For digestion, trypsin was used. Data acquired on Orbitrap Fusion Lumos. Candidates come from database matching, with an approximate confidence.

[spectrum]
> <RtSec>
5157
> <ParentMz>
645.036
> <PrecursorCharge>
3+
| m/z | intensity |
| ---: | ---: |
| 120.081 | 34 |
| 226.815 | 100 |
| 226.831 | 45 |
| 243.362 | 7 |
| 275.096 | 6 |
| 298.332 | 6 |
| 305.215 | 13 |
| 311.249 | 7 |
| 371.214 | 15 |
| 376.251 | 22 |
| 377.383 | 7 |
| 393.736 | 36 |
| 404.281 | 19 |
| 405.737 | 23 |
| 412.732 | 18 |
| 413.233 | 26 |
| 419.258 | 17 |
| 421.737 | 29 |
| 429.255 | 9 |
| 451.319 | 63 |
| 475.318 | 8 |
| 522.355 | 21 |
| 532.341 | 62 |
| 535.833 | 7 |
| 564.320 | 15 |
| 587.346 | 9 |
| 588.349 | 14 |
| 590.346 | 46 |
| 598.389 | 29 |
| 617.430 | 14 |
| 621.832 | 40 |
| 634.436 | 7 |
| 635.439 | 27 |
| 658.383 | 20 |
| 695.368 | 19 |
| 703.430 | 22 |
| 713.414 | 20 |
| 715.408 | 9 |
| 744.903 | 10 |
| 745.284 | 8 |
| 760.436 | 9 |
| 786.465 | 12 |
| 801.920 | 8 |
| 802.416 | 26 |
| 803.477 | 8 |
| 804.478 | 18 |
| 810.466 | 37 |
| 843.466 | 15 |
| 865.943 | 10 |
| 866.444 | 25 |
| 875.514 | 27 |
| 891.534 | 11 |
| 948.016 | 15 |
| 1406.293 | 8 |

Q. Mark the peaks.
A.
y1: 451.319
b3: 590.346
y4: 810.466
imm. F: 120.081
y2: 598.389
b6: 875.514
y4^2: 405.737
b4: 703.430
y3: 713.414
b1: 404.281
b5: 804.478
tag ion: 305.215
b5-H2O: 786.465
b2: 475.318

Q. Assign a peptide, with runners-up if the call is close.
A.
1. (+304.21)-VAN(+0.98)LTAFTPDFK(+304.21)	0.99

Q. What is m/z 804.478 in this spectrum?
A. Peak at m/z 804.478, assigned b5: the first 5 residues (VANLT), charge 1+.

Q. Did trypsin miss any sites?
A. Zero.